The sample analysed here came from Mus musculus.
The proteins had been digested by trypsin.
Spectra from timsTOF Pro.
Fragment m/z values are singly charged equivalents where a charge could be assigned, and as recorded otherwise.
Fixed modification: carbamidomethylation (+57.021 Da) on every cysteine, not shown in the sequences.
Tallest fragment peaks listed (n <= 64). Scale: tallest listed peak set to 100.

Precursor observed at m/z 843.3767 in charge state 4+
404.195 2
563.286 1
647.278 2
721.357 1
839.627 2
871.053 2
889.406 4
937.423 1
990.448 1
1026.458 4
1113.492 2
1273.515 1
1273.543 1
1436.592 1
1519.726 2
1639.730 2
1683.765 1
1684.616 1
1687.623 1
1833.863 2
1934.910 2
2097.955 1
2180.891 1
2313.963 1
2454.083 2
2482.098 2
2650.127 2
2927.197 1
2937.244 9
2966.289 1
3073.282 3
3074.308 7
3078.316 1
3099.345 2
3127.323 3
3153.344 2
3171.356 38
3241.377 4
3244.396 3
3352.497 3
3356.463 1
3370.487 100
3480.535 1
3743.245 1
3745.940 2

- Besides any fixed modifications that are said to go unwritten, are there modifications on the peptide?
  None to report.

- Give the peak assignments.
  404.195 (y3 +CPK), 647.278 (y5 +QD), 889.406 (y7 +EI), 1026.458 (y8 +H), 1113.492 (y9 +S), 1273.543 (y10 +C), 1436.592 (y11 +Y), 2180.891 (y18), 2650.127 (y22), 2937.244 (y25 +EGT), 3074.308 (y26 +H), 3171.356 (y27 +P), 563.286 (b5), 721.357 (b7 +GT), 1833.863 (b17), 1934.910 (b18 +T), 2097.955 (b19 +Y), 2482.098 (b22 +CSH), 871.053 (b23³⁺ +E), 3127.323 (b27), 3153.344 (y27-H2O), 2454.083 (a22), 3099.345 (a27), 3370.487 (prec)

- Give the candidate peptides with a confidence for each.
  1. KAPHEGTPSERPTEGVCTYCSHEIQDCPK, probability 99%

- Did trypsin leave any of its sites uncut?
  1 in total, after K1.

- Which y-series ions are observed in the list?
  y3, y5, y7, y8, y9, y10, y11, y18, y22, y25, y26 and y27.